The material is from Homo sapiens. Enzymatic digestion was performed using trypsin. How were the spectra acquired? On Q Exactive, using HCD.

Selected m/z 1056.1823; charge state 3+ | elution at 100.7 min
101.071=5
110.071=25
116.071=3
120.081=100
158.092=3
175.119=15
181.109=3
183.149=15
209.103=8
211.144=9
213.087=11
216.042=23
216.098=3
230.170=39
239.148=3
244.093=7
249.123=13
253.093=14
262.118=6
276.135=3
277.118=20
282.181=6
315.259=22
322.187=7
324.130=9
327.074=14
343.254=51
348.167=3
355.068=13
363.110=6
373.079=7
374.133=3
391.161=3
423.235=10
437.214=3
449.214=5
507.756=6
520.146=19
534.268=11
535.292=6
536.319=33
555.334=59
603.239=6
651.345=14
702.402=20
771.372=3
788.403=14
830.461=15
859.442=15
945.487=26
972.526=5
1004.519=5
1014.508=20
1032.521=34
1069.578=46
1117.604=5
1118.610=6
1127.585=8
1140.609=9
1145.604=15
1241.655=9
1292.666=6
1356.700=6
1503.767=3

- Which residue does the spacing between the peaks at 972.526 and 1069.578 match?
  Measured gap 97.052 versus residue mass 97.053: a match to proline (P).

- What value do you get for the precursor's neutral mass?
  (m/z − 1.00728) × 3 = 3165.525 Da.

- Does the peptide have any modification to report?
  Yes. Reportable: a TMT 6/10/11-plex tag on the N-terminus and phosphorylation on Y11.

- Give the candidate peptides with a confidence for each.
  (+229.16)-LPDFQDSIFEY(+79.97)FNTAPLAHDLTFR [firm]

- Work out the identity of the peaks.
  imm Q = 101.07; imm H = 110.07; imm F = 120.08; y1-17 = 158.09; y1 = 175.12; internal-AH-28 = 181.11; internal-PL-28 = 183.15; internal-AH = 209.10; internal-PL = 211.14; internal-PD = 213.09; imm Y(ph) = 216.04; internal-NT = 216.10; whole tag = 230.17; internal-QD = 244.09; internal-TF = 249.12; internal-HD = 253.09; internal-FN = 262.12; internal-FQ = 276.14; internal-FE = 277.12; internal-APL = 282.18; a1 = 315.26; y2 = 322.19; internal-AHD = 324.13; b1 = 343.25; internal-EY(+79.97)-18 = 355.07; internal-EY(+79.97) = 373.08; internal-DFQ = 391.16; y3 = 423.24; internal-LAHD = 437.21; internal-FEY(+79.97) = 520.15; internal-PLAHD = 534.27; y9(2+) = 535.29; y4 = 536.32; b3 = 555.33; internal-PDFQD = 603.24; y5 = 651.35; b4 = 702.40; y6-17 = 771.37; y6 = 788.40; b5 = 830.46; y7 = 859.44; b6 = 945.49; y8 = 972.53; a7 = 1004.52; b7-18 = 1014.51; b7 = 1032.52; y9 = 1069.58; a8 = 1117.60; a8 iso1 = 1118.61; b8-18 = 1127.59; y10 = 1140.61; b8 = 1145.60; y11 = 1241.66; b9 = 1292.67

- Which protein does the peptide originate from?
  Serine/threonine-protein kinase MRCK beta (CDC42BPB, Q9Y5S2), residues 944 to 967.

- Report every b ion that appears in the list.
  b1, b3, b4, b5, b6, b7, b8 and b9.

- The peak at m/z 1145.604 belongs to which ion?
  The peak at m/z 1145.604 comes from b8, that is, the first 8 residues (LPDFQDSI), charge 1+.